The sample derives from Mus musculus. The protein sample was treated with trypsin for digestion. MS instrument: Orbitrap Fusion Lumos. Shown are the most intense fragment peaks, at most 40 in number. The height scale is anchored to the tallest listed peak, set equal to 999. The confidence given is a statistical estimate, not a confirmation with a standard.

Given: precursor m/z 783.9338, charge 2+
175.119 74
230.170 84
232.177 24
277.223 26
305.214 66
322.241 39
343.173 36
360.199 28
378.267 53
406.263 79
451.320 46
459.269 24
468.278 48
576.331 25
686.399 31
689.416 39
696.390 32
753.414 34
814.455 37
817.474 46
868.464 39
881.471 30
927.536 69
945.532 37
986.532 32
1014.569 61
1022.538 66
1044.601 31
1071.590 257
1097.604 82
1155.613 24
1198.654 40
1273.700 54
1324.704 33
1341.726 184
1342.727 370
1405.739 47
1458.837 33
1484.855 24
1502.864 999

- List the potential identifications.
  * [+304.2071]-TM[+15.9949]SLQQVVNAR: 99%

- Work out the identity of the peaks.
  175.119 y1+ | 305.214 tag ion | 343.173 y3-NH3+ | 360.199 y3+ | 378.267 a1+ | 406.263 b1+ | 459.269 y4+ | 576.331 b3-CH4SO+ | 686.399 y6+ | 689.416 b4-CH4SO+ | 753.414 b4+ | 814.455 y7+ | 817.474 b5-CH4SO+ | 881.471 b5+ | 927.536 y8+ | 945.532 b6-CH4SO+ | 1014.569 y9+ | 1044.601 b7-CH4SO+ | 1097.604 y10-CH4SO+